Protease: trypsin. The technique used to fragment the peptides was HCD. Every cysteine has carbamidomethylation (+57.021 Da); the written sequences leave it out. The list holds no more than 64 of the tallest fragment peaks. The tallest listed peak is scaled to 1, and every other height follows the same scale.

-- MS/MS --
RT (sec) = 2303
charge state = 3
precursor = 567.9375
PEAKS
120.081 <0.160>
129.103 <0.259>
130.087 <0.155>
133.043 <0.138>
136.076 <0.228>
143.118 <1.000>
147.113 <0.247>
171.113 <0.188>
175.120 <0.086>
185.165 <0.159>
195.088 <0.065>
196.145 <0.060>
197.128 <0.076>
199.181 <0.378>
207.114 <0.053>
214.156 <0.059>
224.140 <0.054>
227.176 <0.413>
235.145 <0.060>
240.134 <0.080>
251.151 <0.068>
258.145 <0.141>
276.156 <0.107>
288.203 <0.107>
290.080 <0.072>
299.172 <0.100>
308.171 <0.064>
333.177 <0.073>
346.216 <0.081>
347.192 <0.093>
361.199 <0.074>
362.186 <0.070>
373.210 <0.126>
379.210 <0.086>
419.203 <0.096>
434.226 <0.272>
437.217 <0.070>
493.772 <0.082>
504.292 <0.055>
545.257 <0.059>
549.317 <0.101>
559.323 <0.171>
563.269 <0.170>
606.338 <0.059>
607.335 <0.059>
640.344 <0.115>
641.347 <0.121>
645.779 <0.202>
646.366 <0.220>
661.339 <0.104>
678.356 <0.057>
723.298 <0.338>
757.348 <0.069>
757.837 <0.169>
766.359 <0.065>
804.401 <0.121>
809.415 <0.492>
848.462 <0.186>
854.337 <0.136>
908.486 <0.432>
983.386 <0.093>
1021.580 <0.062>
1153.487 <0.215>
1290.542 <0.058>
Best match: GIQLHGLEMCESAEK
Match confidence: 0.99
PTMs: only the fixed ones
Formula: C70H116N20O25S2
Precursor mass error: +2.6 ppm
Explained intensity: 52%
Bond coverage: 13 of 14
Observed mass: 1700.791 Da
Stretches of unproven order: G1-I2
Peak annotations: y1 = 147.11; y2 = 276.16; y3 = 347.19; y4 = 434.23; y5 = 563.27; y6 = 723.30; y7 = 854.34; y8 = 983.39; y10 = 1153.49; y11 = 1290.54; y11^2 = 645.78; b2 = 171.11; b3 = 299.17; b5 = 549.32; b6 = 606.34; b8 = 848.46; y1-H2O = 129.10; y1-NH3 = 130.09; y2-H2O = 258.15; y5-H2O = 545.26; y13-H2O^2 = 757.35; y13-NH3^2 = 757.84; a2 = 143.12; int HG = 195.09; int LH = 251.15; int CE = 290.08; int LHG = 308.17; int QLH = 379.21; int HGLE = 437.22; imm. C(cam) = 133.04